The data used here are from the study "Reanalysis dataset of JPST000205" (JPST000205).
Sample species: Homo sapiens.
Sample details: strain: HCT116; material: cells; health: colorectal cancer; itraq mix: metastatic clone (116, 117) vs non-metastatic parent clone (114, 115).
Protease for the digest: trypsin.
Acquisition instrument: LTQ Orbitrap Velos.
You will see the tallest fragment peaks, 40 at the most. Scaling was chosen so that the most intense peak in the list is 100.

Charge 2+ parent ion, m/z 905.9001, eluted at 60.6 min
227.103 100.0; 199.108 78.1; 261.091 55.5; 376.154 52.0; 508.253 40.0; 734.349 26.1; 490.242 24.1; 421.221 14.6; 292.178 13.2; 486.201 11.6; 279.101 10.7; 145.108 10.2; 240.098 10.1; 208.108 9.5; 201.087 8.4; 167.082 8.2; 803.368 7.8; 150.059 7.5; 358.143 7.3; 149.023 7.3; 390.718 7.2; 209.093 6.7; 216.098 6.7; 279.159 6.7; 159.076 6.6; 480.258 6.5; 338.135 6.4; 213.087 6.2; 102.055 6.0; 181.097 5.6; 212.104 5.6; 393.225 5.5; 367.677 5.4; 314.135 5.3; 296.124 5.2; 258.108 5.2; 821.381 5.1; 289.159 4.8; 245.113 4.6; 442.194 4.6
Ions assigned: y1 = 150.059; y2 = 279.101; y3 = 376.154; b1 = 292.178; b2 = 421.221; b3 = 508.253; b5 = 734.349; b6 = 821.381; y2-H2O = 261.091; y3-H2O = 358.143; y4-H2O = 486.201; b3-H2O = 490.242; b6-H2O = 803.368; a2 = 393.225; a3 = 480.258; internal AS = 159.076; internal PE-CO = 199.108; internal AE = 201.087; internal PE-H2O = 209.093; internal SQ = 216.098; internal PE = 227.103; internal EQ-H2O = 240.098; internal EQ = 258.108; internal ESP-H2O = 296.124; internal ESP = 314.135; internal PESQ = 442.194; imm. E = 102.055; whole tag = 145.108
Candidate: (itraq4)-FESPESQASAEQPEM
Chance of being right: 99%
Molecular formula: C73[13C]3H115N18[15N]O30S
Matched intensity: 87%
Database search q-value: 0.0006
Protein's organism: Homo sapiens
Observed mass: 1809.786 Da